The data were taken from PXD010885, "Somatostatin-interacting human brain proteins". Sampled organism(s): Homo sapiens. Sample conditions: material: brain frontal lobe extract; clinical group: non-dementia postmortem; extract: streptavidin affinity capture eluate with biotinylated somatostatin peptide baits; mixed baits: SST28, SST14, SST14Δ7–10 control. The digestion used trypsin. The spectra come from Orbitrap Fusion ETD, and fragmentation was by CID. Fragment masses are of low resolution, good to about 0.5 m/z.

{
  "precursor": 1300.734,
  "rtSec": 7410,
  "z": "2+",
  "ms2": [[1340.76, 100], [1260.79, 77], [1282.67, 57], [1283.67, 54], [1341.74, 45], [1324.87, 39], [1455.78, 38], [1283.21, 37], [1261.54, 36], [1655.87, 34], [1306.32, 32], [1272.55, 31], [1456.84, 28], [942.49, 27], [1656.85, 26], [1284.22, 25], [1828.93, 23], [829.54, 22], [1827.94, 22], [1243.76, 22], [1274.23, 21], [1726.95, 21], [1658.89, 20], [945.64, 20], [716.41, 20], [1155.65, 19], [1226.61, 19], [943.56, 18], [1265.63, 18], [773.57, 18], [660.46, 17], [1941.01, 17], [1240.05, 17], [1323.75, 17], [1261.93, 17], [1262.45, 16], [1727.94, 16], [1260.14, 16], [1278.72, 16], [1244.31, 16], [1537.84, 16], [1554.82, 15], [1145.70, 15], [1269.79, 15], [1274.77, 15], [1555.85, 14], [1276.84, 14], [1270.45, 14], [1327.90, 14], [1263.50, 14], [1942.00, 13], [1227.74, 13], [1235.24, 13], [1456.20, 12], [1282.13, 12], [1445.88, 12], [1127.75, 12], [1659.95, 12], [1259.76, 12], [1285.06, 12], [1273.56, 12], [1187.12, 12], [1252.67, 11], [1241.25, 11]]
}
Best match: NK(itraq8)ILTATVDNANVLLQIDNAR
How sure: 99%
PTMs: an iTRAQ 8-plex tag on K2
Molecular formula: C105[13C]7H194N33[15N]O36
Explained intensity: 54%
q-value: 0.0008
Organism: Homo sapiens
Explained peaks:
  1340.76 y12
  1260.79 b9
  1341.74 y12 iso1
  1455.78 y13
  1655.87 y15
  942.49 y8
  1656.85 y15 iso1
  1828.93 y17 iso1
  829.54 y7
  1827.94 y17
  1243.76 b9-NH3
  1726.95 y16
  1658.89 b13
  945.64 b6
  716.41 y6
  1155.65 y10
  1226.61 y11
  943.56 y8 iso1
  773.57 b4
  660.46 b3
  1941.01 y18
  1323.75 y12-NH3
  1727.94 y16 iso1
  1537.84 y14-NH3
  1554.82 y14
  1145.70 b8
  1555.85 y14 iso1
  1942.00 y18 iso1
  1227.74 y11 iso1
  1445.88 b11
  1127.75 b8-H2O
  1659.95 b13 iso1